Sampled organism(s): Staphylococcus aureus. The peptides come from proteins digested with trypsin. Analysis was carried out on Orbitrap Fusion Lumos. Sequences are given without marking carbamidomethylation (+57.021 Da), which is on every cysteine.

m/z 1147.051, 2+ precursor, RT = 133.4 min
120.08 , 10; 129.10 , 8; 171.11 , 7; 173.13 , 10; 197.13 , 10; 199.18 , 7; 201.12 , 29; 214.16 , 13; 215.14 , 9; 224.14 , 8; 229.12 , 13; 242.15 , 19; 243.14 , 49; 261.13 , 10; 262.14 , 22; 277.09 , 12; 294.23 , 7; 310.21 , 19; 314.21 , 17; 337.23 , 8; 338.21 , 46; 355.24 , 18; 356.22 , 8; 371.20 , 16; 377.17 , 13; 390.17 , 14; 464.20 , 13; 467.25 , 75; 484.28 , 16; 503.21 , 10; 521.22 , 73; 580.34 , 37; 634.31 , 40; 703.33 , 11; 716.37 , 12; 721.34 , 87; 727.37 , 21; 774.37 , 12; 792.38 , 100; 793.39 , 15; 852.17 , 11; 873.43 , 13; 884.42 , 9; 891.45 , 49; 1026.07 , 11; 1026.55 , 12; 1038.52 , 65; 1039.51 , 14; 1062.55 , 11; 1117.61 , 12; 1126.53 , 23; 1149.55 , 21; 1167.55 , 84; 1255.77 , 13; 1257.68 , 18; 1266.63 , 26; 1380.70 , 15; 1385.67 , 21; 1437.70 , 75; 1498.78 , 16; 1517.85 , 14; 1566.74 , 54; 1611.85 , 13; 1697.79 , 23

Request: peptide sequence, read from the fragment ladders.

From precursor m/z 1147.051 and charge 2+, the neutral mass comes to 2292.087 Da.

y series | from C-terminus | start H2O + H+ (19.018):
y2 262.14: +243.12 = a gap consistent with D + K, or R + S
y3 377.17: +115.03 = D
y4 464.20: +87.03 = S
y5 521.22: +57.02 = G
y6 634.31: +113.09 = L/I
y7 721.34: +87.03 = S
y8 792.38: +71.04 = A
y9 891.45: +99.07 = V
y10 1038.52: +147.07 = F
y11 1167.55: +129.03 = E
y12 1266.63: +99.08 = V
y14 1437.70: +171.07 = a gap consistent with G + N
y15 1566.74: +129.04 = E
What remains between the final y ion and the whole peptide (MH+)? 726.35 = an unassigned stretch

b series, read from the N-terminus, beginning at a proton (1.007):
b? 338.21: +337.20 = an unassigned stretch
b? 467.25: +129.04 = E
b? 580.34: +113.09 = L/I
b? 727.37: +147.03 = M(+15.99)
b? 1126.53: +399.16 = an unassigned stretch

Partial sequence: [337.20]ELM(ox)E[171.07]VEFVASLGSD[243.12]. Each L may be isoleucine.

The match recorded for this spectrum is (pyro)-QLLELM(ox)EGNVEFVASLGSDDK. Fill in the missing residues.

337.20: (pyro)-QLL, 337.200 by calculation
171.07: GN, 171.064 by calculation
243.12: DK, 243.122 by calculation
Calculated mass 2292.083 Da; observed 2292.087 Da.

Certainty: 99%
Marked peaks:
120.08: imm F
129.10: y1-H2O
171.11: internal VA
173.13: internal SL-CO
197.13: a2
201.12: internal SL
215.14: internal LE-CO
229.12: internal VE
243.14: internal LE
261.13: internal LM(ox)
262.14: y2
277.09: internal M(ox)E
310.21: a3
338.21: b3
356.22: internal LLE
377.17: y3
390.17: internal ELM(ox)
464.20: y4
467.25: b4
503.21: y5-H2O
521.22: y5
580.34: b5
634.31: y6
703.33: y7-H2O
721.34: y7
727.37: b6
774.37: y8-H2O
792.38: y8
873.43: y9-H2O
891.45: y9
1038.52: y10
1062.55: b10-CH4SO
1126.53: b10
1149.55: y11-H2O
1167.55: y11
1266.63: y12
1437.70: y14
1566.74: y15